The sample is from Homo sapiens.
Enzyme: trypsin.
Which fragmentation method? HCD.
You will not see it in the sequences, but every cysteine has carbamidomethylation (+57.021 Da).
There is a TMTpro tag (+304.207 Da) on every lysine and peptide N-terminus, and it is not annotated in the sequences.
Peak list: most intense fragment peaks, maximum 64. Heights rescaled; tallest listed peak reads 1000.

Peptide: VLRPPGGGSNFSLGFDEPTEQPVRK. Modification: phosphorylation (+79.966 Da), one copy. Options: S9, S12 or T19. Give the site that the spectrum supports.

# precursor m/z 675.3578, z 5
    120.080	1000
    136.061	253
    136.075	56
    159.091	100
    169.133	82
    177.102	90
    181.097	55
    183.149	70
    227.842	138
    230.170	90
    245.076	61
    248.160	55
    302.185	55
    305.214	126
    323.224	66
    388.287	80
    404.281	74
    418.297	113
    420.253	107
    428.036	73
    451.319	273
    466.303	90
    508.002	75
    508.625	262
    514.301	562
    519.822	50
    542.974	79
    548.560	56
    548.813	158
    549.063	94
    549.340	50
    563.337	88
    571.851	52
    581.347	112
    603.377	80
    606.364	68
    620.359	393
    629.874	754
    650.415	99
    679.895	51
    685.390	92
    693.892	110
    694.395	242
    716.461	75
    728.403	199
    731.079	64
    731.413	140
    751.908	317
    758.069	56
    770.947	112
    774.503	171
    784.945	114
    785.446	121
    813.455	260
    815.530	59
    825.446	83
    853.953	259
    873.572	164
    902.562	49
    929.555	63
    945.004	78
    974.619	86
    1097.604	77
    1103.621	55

The ions b9²⁺ at 563.337, b10²⁺ at 620.359 and b11²⁺ at 693.892 fit S12 and not S9. Looking at y8²⁺ at 629.874, y10²⁺ at 751.908 and y12²⁺ at 853.953, the match is with S12, not with T19. The modification is assigned to S12: VLRPPGGGSNFS[Phospho]LGFDEPTEQPVRK.

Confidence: 99%
Fragment matches:
120.080 → Imm-F
245.076 → DE internal
305.214 → cleaved tag
404.281 → b1
420.253 → y8³⁺
451.319 → y1
466.303 → y5²⁺
519.822 → b8²⁺
563.337 → b9²⁺
581.347 → y7²⁺
620.359 → b10²⁺
629.874 → y8²⁺
693.892 → b11²⁺
694.395 → y9²⁺
728.403 → b12-H3PO4²⁺
751.908 → y10²⁺
784.945 → b13-H3PO4²⁺
785.446 → b13-H3PO4²⁺ 13C
813.455 → b14-H3PO4²⁺
825.446 → y11²⁺
853.953 → y12²⁺
945.004 → y14-H3PO4²⁺